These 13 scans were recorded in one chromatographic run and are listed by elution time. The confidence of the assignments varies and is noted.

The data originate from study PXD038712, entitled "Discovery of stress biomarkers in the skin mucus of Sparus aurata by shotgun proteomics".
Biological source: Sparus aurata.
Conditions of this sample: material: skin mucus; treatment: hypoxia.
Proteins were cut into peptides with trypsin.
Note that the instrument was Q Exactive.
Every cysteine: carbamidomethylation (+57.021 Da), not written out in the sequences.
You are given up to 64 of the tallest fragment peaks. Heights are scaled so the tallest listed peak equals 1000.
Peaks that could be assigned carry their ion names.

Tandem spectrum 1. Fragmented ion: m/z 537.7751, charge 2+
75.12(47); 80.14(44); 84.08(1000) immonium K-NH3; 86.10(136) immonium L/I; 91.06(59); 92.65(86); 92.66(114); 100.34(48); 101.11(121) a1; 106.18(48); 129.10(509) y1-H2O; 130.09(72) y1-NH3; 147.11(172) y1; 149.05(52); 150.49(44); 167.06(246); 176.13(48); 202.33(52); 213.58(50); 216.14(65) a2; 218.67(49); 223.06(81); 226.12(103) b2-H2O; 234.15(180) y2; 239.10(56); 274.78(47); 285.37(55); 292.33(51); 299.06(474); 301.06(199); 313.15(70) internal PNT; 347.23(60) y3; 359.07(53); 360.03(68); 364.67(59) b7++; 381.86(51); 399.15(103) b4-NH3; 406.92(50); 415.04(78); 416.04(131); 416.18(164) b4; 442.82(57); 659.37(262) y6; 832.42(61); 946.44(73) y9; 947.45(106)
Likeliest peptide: KDGDPNTLSK (99%)
Monoisotopic mass: 1073.5353 Da | Share of listed intensity explained: 55% | Bond coverage: 5 of 9

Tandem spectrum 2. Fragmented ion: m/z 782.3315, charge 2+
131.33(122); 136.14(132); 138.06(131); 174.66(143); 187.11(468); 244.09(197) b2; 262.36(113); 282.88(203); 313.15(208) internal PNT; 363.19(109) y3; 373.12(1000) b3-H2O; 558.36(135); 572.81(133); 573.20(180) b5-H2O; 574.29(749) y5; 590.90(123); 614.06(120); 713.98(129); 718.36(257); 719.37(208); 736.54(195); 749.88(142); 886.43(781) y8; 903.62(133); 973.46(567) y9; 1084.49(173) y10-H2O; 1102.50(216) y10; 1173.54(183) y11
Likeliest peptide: ENM(ox)AESPNTPNTDK (99%)
Monoisotopic mass: 1562.6519 Da | Share of listed intensity explained: 60% | Bond coverage: 7 of 13

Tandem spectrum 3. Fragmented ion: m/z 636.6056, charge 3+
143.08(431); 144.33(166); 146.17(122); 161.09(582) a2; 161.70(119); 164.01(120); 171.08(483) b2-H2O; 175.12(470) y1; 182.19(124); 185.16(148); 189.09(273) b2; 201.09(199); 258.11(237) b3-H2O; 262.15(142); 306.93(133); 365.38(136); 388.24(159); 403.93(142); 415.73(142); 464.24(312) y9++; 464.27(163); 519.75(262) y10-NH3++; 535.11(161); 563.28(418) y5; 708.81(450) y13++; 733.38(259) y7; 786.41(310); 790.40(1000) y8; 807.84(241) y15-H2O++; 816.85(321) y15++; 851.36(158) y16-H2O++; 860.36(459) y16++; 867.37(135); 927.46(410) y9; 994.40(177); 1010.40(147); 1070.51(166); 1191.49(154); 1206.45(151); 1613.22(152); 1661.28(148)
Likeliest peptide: STSSEDMDQHGGLSVSDR (90%)
Monoisotopic mass: 1906.7963 Da | Share of listed intensity explained: 60% | Bond coverage: 8 of 17

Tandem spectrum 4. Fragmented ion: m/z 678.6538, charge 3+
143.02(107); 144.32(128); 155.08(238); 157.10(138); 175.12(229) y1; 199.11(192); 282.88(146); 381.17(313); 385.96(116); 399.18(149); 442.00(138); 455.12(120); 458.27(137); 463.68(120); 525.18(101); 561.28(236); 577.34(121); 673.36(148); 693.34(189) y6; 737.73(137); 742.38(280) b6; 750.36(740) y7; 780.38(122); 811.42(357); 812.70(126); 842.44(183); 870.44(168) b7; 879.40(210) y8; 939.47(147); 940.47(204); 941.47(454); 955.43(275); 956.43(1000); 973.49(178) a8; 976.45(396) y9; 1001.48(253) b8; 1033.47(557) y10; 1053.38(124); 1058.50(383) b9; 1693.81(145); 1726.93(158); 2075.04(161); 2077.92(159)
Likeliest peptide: IRQETNQMGPEGGTLCSR (90%)
Monoisotopic mass: 2032.9419 Da | Share of listed intensity explained: 36% | Bond coverage: 8 of 17

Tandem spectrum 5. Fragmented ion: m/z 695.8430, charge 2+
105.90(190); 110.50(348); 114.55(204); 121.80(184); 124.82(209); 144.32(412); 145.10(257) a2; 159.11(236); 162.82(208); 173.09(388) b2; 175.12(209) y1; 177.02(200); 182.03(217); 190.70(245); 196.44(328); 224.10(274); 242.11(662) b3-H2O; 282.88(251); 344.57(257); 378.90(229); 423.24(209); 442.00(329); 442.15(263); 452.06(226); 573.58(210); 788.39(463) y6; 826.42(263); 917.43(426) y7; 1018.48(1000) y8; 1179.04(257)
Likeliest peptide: ATSLTEENEQLR (90%)
Monoisotopic mass: 1389.6736 Da | Share of listed intensity explained: 37% | Bond coverage: 5 of 11

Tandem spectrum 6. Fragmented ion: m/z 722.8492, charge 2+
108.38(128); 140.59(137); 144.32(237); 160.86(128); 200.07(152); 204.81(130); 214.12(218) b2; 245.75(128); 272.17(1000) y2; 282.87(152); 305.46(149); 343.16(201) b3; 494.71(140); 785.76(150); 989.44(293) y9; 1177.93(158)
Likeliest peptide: VNEISAEVDTDPR (90%)
Monoisotopic mass: 1443.6842 Da | Share of listed intensity explained: 49% | Bond coverage: 4 of 12

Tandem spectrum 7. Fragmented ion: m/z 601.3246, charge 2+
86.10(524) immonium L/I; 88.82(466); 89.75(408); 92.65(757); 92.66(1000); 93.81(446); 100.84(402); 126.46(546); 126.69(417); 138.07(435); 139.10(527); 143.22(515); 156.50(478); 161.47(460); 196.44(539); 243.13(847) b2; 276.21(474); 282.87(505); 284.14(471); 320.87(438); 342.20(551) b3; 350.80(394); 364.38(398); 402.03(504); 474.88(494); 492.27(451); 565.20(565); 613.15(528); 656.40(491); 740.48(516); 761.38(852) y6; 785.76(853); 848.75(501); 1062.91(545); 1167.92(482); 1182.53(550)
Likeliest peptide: LEVVSEELQR (90%)
Monoisotopic mass: 1200.6350 Da | Share of listed intensity explained: 14% | Bond coverage: 3 of 9

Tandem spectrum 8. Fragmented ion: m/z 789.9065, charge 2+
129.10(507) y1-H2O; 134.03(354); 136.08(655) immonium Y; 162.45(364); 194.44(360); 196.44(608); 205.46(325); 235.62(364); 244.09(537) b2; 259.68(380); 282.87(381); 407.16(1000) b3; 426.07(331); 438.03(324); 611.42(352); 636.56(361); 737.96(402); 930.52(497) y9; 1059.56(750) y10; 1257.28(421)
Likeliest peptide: NEYLEELTGQAIAK (90%)
Monoisotopic mass: 1577.7937 Da | Share of listed intensity explained: 43% | Bond coverage: 4 of 13

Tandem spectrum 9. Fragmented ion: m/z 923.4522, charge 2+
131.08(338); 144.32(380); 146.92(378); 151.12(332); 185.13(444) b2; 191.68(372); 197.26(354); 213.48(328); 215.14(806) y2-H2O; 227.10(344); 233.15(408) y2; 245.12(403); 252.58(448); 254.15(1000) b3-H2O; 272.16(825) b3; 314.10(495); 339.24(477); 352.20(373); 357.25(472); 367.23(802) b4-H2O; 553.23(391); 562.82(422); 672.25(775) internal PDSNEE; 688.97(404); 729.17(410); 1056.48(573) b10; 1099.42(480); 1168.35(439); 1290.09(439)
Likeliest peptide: IASLPDSNEEIDDTILT (90%)
Monoisotopic mass: 1844.8891 Da | Share of listed intensity explained: 40% | Bond coverage: 4 of 16

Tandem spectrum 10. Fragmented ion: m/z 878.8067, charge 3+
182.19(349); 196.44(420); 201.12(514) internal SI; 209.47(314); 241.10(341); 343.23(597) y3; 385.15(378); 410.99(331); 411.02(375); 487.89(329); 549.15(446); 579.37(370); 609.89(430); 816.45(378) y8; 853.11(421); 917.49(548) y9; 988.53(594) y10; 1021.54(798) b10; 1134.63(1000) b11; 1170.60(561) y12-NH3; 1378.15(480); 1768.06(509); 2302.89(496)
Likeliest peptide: NVLQHSTGLALLEAQAATGSITDPVK (60%)

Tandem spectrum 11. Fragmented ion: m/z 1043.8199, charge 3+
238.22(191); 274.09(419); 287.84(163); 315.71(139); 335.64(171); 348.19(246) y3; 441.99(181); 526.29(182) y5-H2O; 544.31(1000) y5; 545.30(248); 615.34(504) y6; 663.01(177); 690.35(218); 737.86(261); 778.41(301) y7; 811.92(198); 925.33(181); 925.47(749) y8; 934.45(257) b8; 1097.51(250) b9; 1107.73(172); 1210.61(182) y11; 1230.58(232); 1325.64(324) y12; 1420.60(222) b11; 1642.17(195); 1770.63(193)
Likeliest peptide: KPTETYDVYCYVDGLDGEVFYAPVSNK (90%)
Monoisotopic mass: 3128.4325 Da | Share of listed intensity explained: 56% | Bond coverage: 10 of 26

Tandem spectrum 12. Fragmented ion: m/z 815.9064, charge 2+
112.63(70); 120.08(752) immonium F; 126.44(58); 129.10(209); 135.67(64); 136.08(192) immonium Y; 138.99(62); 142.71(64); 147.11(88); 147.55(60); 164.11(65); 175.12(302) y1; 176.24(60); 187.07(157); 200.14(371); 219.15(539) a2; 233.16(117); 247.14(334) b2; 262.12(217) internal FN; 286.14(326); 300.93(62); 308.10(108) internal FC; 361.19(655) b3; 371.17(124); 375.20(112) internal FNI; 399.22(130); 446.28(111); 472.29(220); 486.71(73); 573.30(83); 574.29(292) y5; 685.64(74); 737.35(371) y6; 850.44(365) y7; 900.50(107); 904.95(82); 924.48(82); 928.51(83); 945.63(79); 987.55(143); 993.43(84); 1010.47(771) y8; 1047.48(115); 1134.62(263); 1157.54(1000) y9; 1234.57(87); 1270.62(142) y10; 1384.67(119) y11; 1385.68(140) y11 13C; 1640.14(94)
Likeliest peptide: VFNIFCLYGNVER (99%)
Monoisotopic mass: 1629.7973 Da | Share of listed intensity explained: 62% | Bond coverage: 8 of 12

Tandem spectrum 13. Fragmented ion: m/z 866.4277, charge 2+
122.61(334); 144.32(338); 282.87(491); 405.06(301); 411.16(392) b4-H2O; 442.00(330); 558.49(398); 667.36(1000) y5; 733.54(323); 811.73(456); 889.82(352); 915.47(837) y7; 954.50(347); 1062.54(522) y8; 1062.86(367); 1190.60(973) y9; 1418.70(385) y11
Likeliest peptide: ANQDIQFTFPFTFR (90%)
Monoisotopic mass: 1730.8417 Da | Share of listed intensity explained: 50% | Bond coverage: 5 of 13